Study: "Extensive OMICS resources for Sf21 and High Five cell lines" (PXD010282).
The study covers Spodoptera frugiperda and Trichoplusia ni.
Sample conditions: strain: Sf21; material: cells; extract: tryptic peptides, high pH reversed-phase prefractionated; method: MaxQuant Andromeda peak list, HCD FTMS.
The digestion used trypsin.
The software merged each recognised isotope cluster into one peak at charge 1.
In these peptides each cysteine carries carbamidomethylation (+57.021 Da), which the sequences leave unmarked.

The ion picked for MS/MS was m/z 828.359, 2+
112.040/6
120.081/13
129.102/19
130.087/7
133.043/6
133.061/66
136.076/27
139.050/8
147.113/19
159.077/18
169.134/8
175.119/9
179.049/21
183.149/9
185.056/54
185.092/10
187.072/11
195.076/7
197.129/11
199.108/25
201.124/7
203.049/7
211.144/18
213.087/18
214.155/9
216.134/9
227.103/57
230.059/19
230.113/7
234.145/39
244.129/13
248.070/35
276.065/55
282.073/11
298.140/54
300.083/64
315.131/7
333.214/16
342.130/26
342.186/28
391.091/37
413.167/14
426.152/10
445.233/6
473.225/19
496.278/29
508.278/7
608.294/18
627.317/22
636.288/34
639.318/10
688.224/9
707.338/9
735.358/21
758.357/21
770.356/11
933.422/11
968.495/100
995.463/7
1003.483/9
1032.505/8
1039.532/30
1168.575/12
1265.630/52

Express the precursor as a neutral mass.
1654.703 Da, obtained as 2 × (m/z − 1.00728).

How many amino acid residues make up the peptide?
14 residues in total.

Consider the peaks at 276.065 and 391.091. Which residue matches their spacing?
The residue mass of aspartate (D) is 115.027, which matches the gap of 115.026.

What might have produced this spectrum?
1. N[+0.9840]CDPEAPLMMYVSK [0.99]

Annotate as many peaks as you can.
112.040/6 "unknown"
120.081/13 "unknown"
129.102/19 "y1-H2O"
130.087/7 "y1-NH3"
133.043/6 "imm(C(cam))"
133.061/66 "unknown"
136.076/27 "imm(Y)"
139.050/8 "unknown"
147.113/19 "y1"
159.077/18 "unknown"
169.134/8 "unknown"
175.119/9 "unknown"
179.049/21 "unknown"
183.149/9 "unknown"
185.056/54 "unknown"
185.092/10 "unknown"
187.072/11 "unknown"
195.076/7 "unknown"
197.129/11 "unknown"
199.108/25 "unknown"
201.124/7 "unknown"
203.049/7 "unknown"
211.144/18 "unknown"
213.087/18 "unknown"
214.155/9 "unknown"
216.134/9 "y2-H2O"
227.103/57 "unknown"
230.059/19 "unknown"
230.113/7 "unknown"
234.145/39 "y2"
244.129/13 "unknown"
248.070/35 "a2"
276.065/55 "b2"
282.073/11 "unknown"
298.140/54 "internal-PEA"
300.083/64 "unknown"
315.131/7 "unknown"
333.214/16 "y3"
342.130/26 "internal-DPE"
342.186/28 "internal-PLM"
391.091/37 "b3"
413.167/14 "internal-DPEA"
426.152/10 "internal-MMY"
445.233/6 "unknown"
473.225/19 "internal-PLMM"
496.278/29 "y4"
508.278/7 "internal-PEAPL"
608.294/18 "unknown"
627.317/22 "y5"
636.288/34 "internal-PLMMY"
639.318/10 "internal-PEAPLM"
688.224/9 "b6"
707.338/9 "unknown"
735.358/21 "internal-PLMMYV"
758.357/21 "y6"
770.356/11 "unknown"
933.422/11 "unknown"
968.495/100 "y8"
995.463/7 "unknown"
1003.483/9 "unknown"
1032.505/8 "unknown"
1039.532/30 "y9"
1168.575/12 "y10"
1265.630/52 "y11"